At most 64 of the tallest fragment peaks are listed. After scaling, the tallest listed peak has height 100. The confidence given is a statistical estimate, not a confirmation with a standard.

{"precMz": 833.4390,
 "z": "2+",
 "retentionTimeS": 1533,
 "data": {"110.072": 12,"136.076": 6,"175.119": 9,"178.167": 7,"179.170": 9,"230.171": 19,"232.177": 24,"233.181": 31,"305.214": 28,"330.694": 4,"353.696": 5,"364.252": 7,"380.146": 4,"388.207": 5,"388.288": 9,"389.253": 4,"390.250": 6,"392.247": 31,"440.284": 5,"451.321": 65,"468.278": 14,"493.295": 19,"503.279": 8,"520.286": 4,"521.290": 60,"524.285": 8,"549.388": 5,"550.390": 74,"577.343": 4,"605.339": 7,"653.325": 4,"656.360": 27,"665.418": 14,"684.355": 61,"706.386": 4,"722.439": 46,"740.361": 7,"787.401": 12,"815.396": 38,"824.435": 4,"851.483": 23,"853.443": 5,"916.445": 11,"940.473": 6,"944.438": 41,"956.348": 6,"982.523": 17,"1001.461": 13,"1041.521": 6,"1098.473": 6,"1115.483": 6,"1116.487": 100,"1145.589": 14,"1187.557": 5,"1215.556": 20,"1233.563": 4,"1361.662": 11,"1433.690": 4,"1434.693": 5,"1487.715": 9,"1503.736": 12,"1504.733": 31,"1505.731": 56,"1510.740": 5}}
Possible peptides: {"[TMTpro]-SEYMEGDVK[TMTpro]": 0.99}
Modified residues: a TMTpro tag on the N-terminus and a TMTpro tag on K9 | Formula: C60[13C]14H118N12[15N]4O24S | Calculated monoisotopic mass: 1664.8577 Da | Precursor error: +3.5 ppm | Cleavages seen: 8 of 8 | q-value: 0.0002 | Protein match: Aminopeptidase N (Anpep, P97449) | Measured neutral mass: 1664.863 Da | Order taken from the database: none
Labelled peaks: Imm-Y = 136.076 | cleaved tag = 305.214 | a1 = 364.252 | b1 = 392.247 | y1 = 451.321 | a2 = 493.295 | b2-H2O = 503.279 | b2 = 521.290 | y2 = 550.390 | a3 = 656.360 | y3 = 665.418 | b3 = 684.355 | y4 = 722.439 | a4 = 787.401 | b4 = 815.396 | precursor-H2O^2 = 824.435 | y5 = 851.483 | a5 = 916.445 | b5 = 944.438 | y6 = 982.523 | b6 = 1001.461 | b7-H2O = 1098.473 | b7 = 1116.487 | y7 = 1145.589 | a8 = 1187.557 | b8 = 1215.556

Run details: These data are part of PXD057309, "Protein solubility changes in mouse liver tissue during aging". The biological source of the sample is Mus musculus. Liver fractions run on short gels, in-gel trypsin digestion, TMT 18-plex labelling, pooled, basic pH reverse-phase offline fractionation, nano C18 acidic LC-MS/MS (90 min) in data-dependent HCD mode. The sample: run type: fraction series; material: liver; fraction: 22. Protein digestion was performed with trypsin. Fragmentation was carried out by HCD, with Orbitrap Exploris 480 as the instrument.